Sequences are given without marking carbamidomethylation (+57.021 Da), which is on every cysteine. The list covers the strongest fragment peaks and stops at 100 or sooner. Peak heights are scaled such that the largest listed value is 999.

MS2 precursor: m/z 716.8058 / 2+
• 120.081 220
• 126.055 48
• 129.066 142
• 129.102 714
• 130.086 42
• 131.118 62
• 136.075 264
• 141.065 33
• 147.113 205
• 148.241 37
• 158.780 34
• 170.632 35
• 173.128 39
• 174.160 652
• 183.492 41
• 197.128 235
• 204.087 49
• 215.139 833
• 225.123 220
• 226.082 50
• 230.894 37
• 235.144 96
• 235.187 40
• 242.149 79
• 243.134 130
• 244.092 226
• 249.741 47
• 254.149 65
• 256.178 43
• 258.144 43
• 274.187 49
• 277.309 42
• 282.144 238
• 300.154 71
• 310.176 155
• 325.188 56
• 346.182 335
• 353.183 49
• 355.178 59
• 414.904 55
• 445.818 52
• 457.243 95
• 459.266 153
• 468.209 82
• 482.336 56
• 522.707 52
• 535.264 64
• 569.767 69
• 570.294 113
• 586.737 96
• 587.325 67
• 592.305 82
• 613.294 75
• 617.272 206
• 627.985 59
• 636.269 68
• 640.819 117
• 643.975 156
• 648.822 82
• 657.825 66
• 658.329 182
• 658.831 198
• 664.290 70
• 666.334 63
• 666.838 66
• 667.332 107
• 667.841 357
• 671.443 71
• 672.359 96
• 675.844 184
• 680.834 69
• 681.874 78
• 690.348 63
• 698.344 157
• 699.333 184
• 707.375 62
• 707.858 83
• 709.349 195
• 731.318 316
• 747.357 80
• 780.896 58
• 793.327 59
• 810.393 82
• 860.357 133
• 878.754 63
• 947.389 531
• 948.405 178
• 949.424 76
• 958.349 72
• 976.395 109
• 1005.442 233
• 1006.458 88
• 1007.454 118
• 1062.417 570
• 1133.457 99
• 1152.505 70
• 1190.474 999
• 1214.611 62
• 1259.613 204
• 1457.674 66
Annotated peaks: y10 (1190.474), a2 (215.139), y1-H2O (129.102), y8 (1062.417), y7 (947.389), y5 (731.318), imm Y (136.075), b3-H2O (282.144), int GAD (244.092), b2-H2O (225.123), imm F (120.081), y4 (617.272), y1 (147.113), y2 (310.176), y6 (860.357), b2 (243.134), y9 (1133.457), y10-H2O++ (586.737), y3 (457.243), b5-H2O (468.209), int IGA (242.149), b9-H2O (958.349), b3 (300.154), y8-H2O++ (522.707), b4-H2O (353.183), y1-NH3 (130.086)
Assignment: EIGADSENCFYK
Probability: 99%
Competing matches: none
Mods: only the fixed ones
Elemental formula: C61H89N15O23S
Monoisotopic mass: 1431.5976 Da
Precursor error: -0.4 ppm
Intensity explained: 47%
Backbone bonds with an ion: 10 of 11
Observed mass: 1431.597 Da

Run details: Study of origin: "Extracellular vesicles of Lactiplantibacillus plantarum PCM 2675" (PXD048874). Conditions of this sample: organism: Lactiplantibacillus plantarum; strain: PCM 2675; material: extracellular vesicles; medium: MRS agar. Protease: trypsin. Recorded on Q Exactive HF.